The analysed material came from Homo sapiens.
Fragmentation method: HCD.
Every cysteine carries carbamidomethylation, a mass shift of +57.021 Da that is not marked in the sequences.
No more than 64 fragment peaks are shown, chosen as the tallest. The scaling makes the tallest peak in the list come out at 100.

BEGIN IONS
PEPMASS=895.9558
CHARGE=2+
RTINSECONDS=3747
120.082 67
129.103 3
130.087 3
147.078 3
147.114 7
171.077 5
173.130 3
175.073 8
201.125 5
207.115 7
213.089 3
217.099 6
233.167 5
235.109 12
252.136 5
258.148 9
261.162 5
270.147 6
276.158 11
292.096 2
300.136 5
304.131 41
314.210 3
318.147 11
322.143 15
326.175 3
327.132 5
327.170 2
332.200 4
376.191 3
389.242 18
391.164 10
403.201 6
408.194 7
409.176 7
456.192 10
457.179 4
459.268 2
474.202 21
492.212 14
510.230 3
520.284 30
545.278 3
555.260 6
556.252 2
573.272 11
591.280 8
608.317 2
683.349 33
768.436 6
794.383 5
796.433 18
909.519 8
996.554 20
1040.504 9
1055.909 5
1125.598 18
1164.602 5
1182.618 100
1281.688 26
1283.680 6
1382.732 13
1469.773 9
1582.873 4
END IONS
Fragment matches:
  120.08 immonium F
  129.10 y1-H2O
  130.09 y1-NH3
  147.08 a2
  147.11 y1
  173.13 int. TV-CO
  175.07 b2
  201.13 int. TV
  207.12 int. SF-CO
  217.10 int. SF-H2O
  235.11 int. SF
  258.15 y2-H2O
  276.16 y2
  304.13 b3-H2O
  314.21 int. SLL
  322.14 b3
  389.24 y3
  391.16 b4-H2O
  409.18 b4
  492.21 b5-H2O
  520.28 y4
  591.28 b6-H2O
  683.35 y5
  796.43 y6
  909.52 y7
  996.55 y8
  1125.60 y9
  1164.60 y10-H2O
  1182.62 y10
  1281.69 y11
  1382.73 y12
  1469.77 y13
Possible identities:
#1 SSFSTVGESLLYMLEK, very strong, 99%
Mass error: +9.1 ppm
Matched intensity: 75%
Bonds covered: 14 of 15
Protein match: Neuroglobin (NGB, Q9NPG2)
Residues: 104-119